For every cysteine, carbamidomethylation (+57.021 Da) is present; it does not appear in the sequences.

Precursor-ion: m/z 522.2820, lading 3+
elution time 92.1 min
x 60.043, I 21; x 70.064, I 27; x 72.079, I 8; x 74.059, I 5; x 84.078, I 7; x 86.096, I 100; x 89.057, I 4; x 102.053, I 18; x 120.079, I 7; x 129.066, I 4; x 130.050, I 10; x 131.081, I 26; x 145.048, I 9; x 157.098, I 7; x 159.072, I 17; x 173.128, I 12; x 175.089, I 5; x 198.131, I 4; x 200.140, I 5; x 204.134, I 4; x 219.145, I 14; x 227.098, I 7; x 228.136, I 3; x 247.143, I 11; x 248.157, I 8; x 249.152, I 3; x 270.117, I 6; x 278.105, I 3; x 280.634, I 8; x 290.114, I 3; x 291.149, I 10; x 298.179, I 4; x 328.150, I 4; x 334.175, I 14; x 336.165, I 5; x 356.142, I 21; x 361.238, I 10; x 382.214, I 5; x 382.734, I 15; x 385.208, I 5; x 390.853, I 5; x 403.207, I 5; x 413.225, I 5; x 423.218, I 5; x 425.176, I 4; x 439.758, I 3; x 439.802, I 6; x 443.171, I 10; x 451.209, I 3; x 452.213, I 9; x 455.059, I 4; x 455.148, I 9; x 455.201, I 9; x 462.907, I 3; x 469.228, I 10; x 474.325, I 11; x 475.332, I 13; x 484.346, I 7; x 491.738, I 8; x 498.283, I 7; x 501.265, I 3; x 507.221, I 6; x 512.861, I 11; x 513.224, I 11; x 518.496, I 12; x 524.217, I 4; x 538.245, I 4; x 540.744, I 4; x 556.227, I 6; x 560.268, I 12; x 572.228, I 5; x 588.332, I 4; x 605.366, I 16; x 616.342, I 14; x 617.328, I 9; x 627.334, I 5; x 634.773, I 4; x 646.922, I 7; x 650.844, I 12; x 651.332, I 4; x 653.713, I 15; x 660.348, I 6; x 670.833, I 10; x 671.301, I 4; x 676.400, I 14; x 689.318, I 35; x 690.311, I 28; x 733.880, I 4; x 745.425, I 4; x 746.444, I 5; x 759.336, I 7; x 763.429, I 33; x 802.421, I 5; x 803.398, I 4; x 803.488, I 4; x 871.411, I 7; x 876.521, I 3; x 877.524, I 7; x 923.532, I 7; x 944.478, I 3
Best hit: none found
Neutral mass: 1563.824 Da

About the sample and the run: Biological source: Morus alba. Sample details: material: suspension culture cells; extract: total protein, phenol extraction, tryptic digest; time: 24 h. Digestion enzyme: trypsin. Setup: 6550 iFunnel Q-TOF LC/MS, CID.